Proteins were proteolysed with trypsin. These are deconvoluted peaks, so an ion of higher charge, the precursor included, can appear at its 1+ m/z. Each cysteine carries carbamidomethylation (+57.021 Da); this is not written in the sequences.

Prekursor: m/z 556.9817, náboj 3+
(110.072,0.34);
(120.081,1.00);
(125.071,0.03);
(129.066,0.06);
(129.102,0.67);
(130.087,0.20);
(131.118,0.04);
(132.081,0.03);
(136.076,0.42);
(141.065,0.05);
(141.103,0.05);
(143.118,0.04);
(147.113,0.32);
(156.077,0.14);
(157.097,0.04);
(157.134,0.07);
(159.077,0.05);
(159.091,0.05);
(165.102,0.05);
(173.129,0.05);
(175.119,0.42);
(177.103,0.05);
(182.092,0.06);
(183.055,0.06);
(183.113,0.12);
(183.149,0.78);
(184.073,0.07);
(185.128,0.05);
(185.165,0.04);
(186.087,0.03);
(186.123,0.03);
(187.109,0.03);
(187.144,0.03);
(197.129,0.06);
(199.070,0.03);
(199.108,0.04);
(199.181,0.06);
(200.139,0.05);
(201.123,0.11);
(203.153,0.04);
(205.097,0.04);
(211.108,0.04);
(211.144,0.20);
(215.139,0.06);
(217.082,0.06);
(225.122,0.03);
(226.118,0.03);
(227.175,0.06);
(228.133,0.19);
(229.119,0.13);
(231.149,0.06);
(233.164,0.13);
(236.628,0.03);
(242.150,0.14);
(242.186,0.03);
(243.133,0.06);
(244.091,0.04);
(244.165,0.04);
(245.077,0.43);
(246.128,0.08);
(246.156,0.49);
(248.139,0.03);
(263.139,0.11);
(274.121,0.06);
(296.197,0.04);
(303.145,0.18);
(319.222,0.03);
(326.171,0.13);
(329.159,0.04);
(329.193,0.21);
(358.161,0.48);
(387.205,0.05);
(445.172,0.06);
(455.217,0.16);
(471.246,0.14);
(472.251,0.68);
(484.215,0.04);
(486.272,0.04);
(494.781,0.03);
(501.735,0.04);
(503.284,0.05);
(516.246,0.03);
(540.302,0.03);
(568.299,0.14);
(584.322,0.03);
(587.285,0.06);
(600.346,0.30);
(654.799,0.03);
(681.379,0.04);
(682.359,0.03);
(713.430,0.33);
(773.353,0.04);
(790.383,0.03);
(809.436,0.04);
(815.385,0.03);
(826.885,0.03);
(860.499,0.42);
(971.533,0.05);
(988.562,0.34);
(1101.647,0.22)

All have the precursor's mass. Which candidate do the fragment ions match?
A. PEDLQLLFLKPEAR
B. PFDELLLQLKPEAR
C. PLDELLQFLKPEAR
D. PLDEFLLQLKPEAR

Final answer: C, PLDELLQFLKPEAR. In terms of matched b and y ions, the counts are 9 for A, 6 for B, 16 for C and 9 for D.

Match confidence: 99%
Labelled peaks:
m/z 175.119: y1 +R
m/z 246.156: y2 +A
m/z 472.251: y4 +PE
m/z 236.628: y4++
m/z 600.346: y5 +K
m/z 713.430: y6 +L
m/z 860.499: y7 +F
m/z 988.562: y8 +Q
m/z 494.781: y8++
m/z 1101.647: y9 +L
m/z 211.144: b2 +PL
m/z 326.171: b3 +D
m/z 455.217: b4 +E
m/z 568.299: b5 +L
m/z 681.379: b6 +L
m/z 809.436: b7 +Q
m/z 971.533: y8-NH3
m/z 486.272: y8-NH3++
m/z 183.149: a2
m/z 540.302: a5
m/z 199.181: int. LL-CO
m/z 201.123: int. LD-CO
m/z 215.139: int. EL-CO
m/z 217.082: int. DE-CO
m/z 225.122: int. EL-H2O
m/z 227.175: int. LL
m/z 229.119: int. LD
m/z 242.150: int. LQ
m/z 242.186: int. LK
m/z 243.133: int. EL
m/z 245.077: int. DE
m/z 358.161: int. LDE
m/z 471.246: int. LDEL
m/z 120.081: immonium F